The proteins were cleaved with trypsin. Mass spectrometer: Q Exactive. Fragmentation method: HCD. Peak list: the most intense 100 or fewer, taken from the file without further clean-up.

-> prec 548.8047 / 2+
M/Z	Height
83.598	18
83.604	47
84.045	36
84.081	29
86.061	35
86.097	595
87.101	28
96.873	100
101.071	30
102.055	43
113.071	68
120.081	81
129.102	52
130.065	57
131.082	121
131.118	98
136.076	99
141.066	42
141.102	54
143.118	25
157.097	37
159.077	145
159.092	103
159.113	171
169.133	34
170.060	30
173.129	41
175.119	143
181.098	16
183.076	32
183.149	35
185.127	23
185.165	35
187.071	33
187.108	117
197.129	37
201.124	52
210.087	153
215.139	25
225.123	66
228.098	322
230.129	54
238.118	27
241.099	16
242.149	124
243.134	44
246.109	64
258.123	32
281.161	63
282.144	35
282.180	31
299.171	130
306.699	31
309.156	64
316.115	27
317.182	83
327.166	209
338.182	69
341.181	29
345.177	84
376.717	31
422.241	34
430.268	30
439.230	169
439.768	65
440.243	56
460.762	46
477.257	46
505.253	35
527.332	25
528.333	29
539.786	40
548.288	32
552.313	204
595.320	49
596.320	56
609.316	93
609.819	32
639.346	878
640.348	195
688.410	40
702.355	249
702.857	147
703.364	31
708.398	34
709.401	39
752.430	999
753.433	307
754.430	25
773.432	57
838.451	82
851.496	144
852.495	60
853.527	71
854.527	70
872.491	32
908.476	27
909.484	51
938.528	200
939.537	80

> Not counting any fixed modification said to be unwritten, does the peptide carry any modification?
No.

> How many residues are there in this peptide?
It has 10 residues.

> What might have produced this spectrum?
#1 GTSVLSLTYR, 99%

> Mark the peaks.
imm. L/I at 86.097 | imm. L/I isotope at 87.101 | a2+ at 131.082 | imm. Y at 136.076 | b2-H2O+ at 141.066 | b2+ at 159.077 | int(SV-CO) at 159.113 | int(LS-CO) at 173.129 | y1+ at 175.119 | int(SV) at 187.108 | int(LT-H2O) at 197.129 | int(LS) at 201.124 | int(LT) at 215.139 | b3-H2O+ at 228.098 | b3+ at 246.109 | a4+ at 317.182 | b4-H2O+ at 327.166 | y2+ at 338.182 | b4+ at 345.177 | y6++ at 376.717 | y3+ at 439.230 | y8-H2O++ at 460.762 | y4+ at 552.313 | y5+ at 639.346 | y5+ isotope at 640.348 | y6+ at 752.430 | y6+ isotope at 753.433 | y6+ 2nd isotope at 754.430 | y7+ at 851.496 | y7+ isotope at 852.495 | y8+ at 938.528 | y8+ isotope at 939.537

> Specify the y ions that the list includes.
y1, y2, y3, y4, y5, y6, y7 and y8.

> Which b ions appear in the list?
b2, b3 and b4.

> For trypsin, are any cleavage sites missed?
It has none.

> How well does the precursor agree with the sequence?
The error is +2.2 ppm relative to the theoretical m/z of 548.8035.